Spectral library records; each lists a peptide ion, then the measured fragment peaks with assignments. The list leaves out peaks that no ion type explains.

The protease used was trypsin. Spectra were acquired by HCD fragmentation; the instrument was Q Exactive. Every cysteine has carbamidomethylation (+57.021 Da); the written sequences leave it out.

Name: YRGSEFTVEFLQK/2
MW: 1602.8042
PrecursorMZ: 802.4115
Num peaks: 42
120.081 67 F immonium
129.102 41 y1-H2O
130.086 27 y1-NH3
136.076 14 Y immonium
147.113 43 y1
201.123 13 internal TV
229.119 10 internal VE
242.150 13 internal LQ
257.160 34 y2-H2O
258.145 64 y2-NH3
275.171 51 y2
277.118 4 internal EF
303.146 11 b2-NH3
320.171 10 b2
371.228 6 y3-NH3
388.255 25 y3
412.188 6 b7-H2O++
461.722 11 b8-H2O++
470.730 10 b8++
526.246 7 b9-H2O++
535.250 36 b9++
535.324 32 y4
593.268 11 b5
608.785 18 b10++
664.368 19 y5
740.340 9 b6
793.406 16 precursor-H2O++
793.899 45 precursor-NH3++
823.374 6 b7-H2O
841.381 19 b7
912.455 12 a8
940.450 29 b8
1041.502 10 a9
1069.494 100 b9
1188.569 11 a10
1216.563 73 b10
1284.643 8 y11
1301.656 28 a11
1329.649 76 b11
1429.715 7 a12
1430.713 8 a12 isotope
1457.705 36 b12
Match probability: 99%

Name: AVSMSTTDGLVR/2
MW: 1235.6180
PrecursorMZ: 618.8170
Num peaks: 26
86.097 4 L/I immonium
104.053 7 M immonium
143.118 100 a2
158.092 1 y1-NH3
169.097 2 internal VS-H2O
171.113 53 b2
175.119 11 y1
187.107 3 internal VS
191.085 30 internal SM-CO
219.079 17 internal SM
240.134 21 b3-H2O
258.145 37 b3
274.187 5 y2
288.102 1 internal SMS-H2O
306.111 6 internal SMS
371.175 3 b4-H2O
444.292 29 y4
524.757 7 y10-H2O++
559.317 10 y5
660.367 24 y6
761.414 39 y7
848.445 93 y8
961.470 1 y9-H2O
979.486 25 y9
1048.508 6 y10-H2O
1066.519 88 y10
Match probability: 99%

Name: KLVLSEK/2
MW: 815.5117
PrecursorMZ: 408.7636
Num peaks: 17
72.082 21 V immonium
84.045 4 E-H2O immonium
84.081 100 K-NH3 immonium
86.097 64 L/I immonium
101.108 6 a1
102.056 6 E immonium
129.102 75 y1-H2O
130.087 12 y1-NH3
147.112 18 y1
225.159 7 b2-NH3
242.186 3 b2
276.156 3 y2
363.186 17 y3
400.251 28 precursor-NH3++
476.272 14 y4
575.339 30 y5
688.423 26 y6
Match probability: 99%

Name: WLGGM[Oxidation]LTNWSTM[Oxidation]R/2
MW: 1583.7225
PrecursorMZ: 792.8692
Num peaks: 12
159.092 30 W immonium
175.119 60 y1
272.176 100 a2
300.172 22 b2
510.234 26 y4
696.310 16 y5
810.355 23 y6
847.404 17 y7-CH4SO
911.400 28 y7
1024.489 19 y8
1221.568 55 y11-CH4SO
1285.556 43 y11
Match probability: 98%